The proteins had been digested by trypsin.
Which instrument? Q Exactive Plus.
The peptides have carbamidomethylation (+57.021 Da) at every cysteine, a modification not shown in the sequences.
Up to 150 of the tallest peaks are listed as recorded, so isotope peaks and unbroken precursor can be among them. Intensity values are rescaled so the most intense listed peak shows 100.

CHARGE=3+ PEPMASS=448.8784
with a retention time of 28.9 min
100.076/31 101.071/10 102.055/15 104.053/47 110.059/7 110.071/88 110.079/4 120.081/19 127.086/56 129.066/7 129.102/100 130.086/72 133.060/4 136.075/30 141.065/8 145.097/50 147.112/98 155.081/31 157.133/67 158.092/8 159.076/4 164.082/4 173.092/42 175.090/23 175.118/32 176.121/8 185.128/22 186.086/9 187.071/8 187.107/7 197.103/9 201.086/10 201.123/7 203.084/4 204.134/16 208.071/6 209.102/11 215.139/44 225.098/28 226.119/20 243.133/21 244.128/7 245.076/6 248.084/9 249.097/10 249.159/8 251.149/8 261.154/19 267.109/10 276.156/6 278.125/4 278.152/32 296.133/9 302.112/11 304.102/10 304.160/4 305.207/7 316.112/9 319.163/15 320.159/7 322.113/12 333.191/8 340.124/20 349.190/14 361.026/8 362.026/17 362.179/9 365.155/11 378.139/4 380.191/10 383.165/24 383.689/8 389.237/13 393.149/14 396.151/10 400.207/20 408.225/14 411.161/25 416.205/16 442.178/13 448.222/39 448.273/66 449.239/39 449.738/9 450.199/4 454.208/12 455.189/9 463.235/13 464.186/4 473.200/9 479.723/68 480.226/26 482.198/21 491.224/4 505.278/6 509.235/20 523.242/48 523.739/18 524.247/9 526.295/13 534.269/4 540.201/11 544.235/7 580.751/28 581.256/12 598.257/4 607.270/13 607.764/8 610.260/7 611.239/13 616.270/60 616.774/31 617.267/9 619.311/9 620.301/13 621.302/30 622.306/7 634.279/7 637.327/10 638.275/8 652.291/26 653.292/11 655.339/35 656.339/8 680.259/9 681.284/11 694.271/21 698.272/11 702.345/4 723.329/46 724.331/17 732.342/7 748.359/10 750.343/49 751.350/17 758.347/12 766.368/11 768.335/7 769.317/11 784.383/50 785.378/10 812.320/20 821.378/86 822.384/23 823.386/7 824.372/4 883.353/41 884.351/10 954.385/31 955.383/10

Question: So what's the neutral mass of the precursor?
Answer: The expression (m/z − 1.00728) × 3 evaluates to 1343.613 Da.

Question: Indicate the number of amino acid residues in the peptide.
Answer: 13 residues long.

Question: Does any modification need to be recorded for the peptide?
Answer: Nope.

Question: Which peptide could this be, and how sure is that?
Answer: LADSHAESANAMK
Match confidence: 0.99
Other contenders: none close

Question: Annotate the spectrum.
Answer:
- 129.102: y1-H2O
- 147.112: y1
- 110.071: Imm-H
- 821.378: y8
- 130.086: y1-NH3
- 479.723: y9++
- 157.133: a2
- 616.270: y12++
- 750.343: y7
- 523.242: y10++
- 104.053: Imm-M
- 278.152: y2
- 616.774: y12++ iso1
- 621.302: y6
- 580.751: y11++
- 480.226: y9++ iso1
- 411.161: int(ADSH)
- 822.384: y8 iso1
- 185.128: b2
- 340.124: int(DSH)
- 523.739: y10++ iso1
- 751.350: y7 iso1
- 102.055: Imm-E
- 349.190: y3
- 607.270: y12-H2O++
- 463.235: y4
- 322.113: int(DSH-H2O)
- 581.256: y11++ iso1
- 296.133: int(SHA)
- 622.306: y6 iso1
- 823.386: y8 iso2
- 278.125: int(SHA-H2O)
- 534.269: y5